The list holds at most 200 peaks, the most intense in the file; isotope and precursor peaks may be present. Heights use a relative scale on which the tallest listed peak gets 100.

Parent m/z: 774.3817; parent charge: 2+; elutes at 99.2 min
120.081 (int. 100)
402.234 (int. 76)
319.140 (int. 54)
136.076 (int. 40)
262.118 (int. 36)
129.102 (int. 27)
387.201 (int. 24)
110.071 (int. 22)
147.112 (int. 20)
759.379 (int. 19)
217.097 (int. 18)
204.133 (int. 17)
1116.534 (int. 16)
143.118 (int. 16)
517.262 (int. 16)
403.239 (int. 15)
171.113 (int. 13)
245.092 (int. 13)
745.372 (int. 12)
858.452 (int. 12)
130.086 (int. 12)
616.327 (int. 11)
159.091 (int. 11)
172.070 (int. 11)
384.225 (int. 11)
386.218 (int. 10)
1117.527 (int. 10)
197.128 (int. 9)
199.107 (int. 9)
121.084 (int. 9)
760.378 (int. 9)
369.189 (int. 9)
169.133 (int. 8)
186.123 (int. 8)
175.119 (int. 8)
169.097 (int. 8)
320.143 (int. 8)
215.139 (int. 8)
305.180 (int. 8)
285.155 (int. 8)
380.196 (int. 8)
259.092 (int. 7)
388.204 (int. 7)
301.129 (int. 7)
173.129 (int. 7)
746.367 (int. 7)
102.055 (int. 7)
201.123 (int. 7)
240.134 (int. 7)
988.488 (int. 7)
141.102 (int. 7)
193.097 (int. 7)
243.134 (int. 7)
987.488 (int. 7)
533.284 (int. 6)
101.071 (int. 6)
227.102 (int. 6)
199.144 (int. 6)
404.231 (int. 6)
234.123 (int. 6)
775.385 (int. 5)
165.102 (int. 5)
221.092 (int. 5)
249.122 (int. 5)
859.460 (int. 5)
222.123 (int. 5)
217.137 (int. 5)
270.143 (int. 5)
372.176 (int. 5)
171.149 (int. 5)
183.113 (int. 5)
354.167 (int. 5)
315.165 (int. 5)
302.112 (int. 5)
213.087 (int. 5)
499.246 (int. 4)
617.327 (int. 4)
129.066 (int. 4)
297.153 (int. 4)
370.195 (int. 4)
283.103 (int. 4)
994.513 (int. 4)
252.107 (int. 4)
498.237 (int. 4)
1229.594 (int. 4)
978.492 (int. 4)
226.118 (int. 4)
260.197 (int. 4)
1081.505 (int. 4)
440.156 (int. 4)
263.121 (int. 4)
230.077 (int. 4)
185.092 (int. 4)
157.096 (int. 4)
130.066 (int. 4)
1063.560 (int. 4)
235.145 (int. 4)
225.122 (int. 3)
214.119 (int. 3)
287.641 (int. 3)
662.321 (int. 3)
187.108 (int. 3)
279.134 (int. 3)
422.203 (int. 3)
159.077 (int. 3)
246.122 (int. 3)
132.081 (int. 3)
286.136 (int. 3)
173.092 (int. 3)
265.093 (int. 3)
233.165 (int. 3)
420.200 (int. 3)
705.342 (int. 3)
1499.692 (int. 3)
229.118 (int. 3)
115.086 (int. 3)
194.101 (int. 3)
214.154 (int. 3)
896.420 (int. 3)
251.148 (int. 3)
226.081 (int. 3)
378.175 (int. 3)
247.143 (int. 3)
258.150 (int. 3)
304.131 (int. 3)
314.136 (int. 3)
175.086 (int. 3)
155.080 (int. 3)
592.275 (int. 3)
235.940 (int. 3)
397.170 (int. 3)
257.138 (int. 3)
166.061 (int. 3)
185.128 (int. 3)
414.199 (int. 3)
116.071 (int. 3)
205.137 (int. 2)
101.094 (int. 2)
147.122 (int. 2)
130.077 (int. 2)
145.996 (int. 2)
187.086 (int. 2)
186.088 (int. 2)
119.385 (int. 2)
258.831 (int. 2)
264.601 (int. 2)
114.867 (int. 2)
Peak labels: [(102.055, "imm. E"), (120.081, "imm. F"), (121.084, "imm. F+i"), (129.102, "y1-18"), (130.086, "y1-17"), (143.118, "GI-28 internal"), (147.112, "y1"), (159.077, "TG internal"), (171.113, "GI internal"), (172.070, "NG internal"), (185.092, "DP-28 internal"), (186.123, "y2-18"), (187.108, "y2-17"), (199.107, "PT internal"), (201.123, "EV-28 internal"), (204.133, "y2"), (205.137, "y2+i"), (213.087, "DP internal"), (215.139, "IE-28 internal"), (225.122, "IE-18 internal"), (229.118, "EV internal"), (234.123, "a2"), (243.134, "IE internal"), (245.092, "b2-17"), (259.092, "EE internal"), (262.118, "b2"), (263.121, "b2+i"), (285.155, "NGI internal"), (301.129, "b3-18"), (302.112, "b3-17"), (305.180, "y3"), (314.136, "DPT internal"), (319.140, "b3"), (320.143, "b3+i"), (354.167, "IEE-18 internal"), (372.176, "IEE internal"), (384.225, "y4-18"), (402.234, "y4"), (403.239, "y4+i"), (414.199, "NGIE internal"), (499.246, "y5-18"), (517.262, "y5"), (616.327, "y6"), (617.327, "y6+i"), (745.372, "y7"), (858.452, "y8"), (859.460, "y8+i"), (987.488, "y9"), (988.488, "y9+i"), (1116.534, "y10")]
Match: FNGIEELEVDPTGK
How sure: firm, 99%
Precursor mass error: -1.7 ppm; Share of listed intensity explained: 56%; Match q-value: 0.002; Precursor neutral mass: 1546.749 Da; Residues whose order the peaks leave open: F1-N2

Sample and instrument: Proteolysis: trypsin. Which instrument and fragmentation? Q Exactive and HCD.